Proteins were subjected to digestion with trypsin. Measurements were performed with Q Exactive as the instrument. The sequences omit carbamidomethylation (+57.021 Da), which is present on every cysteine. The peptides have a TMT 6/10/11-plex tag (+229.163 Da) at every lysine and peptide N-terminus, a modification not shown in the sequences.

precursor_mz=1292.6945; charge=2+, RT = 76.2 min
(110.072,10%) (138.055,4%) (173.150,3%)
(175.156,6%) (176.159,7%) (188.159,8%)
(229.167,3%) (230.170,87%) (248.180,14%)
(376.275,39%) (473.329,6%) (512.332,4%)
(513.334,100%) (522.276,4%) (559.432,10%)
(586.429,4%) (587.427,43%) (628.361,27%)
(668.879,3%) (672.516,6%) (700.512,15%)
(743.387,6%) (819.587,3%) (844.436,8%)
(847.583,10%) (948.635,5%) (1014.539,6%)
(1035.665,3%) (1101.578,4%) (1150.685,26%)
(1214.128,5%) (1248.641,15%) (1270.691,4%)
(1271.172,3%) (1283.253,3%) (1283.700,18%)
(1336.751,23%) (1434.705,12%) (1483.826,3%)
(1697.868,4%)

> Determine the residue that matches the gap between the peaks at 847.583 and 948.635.
Taking the difference yields 101.052, in agreement with threonine (T), residue mass 101.048.

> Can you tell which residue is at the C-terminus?
K (lysine).

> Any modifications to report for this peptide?
Negative.

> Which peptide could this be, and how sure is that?
* KIFTSDADFSGITDDHK [99%]

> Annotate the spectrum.
m/z 513.334: y2
m/z 230.170: tag ion
m/z 587.427: b1
m/z 376.275: y1
m/z 628.361: y3
m/z 1150.685: b6
m/z 1336.751: b8
m/z 1283.700: precursor-H2O 2+
m/z 1248.641: y9
m/z 700.512: b2
m/z 1434.705: y11
m/z 847.583: b3
m/z 559.432: a1
m/z 110.072: imm. H
m/z 844.436: y5
m/z 743.387: y4
m/z 1014.539: y7
m/z 672.516: a2
m/z 948.635: b4
m/z 1101.578: y8
m/z 819.587: a3
m/z 1483.826: b9
m/z 1035.665: b5
m/z 668.879: b8 2+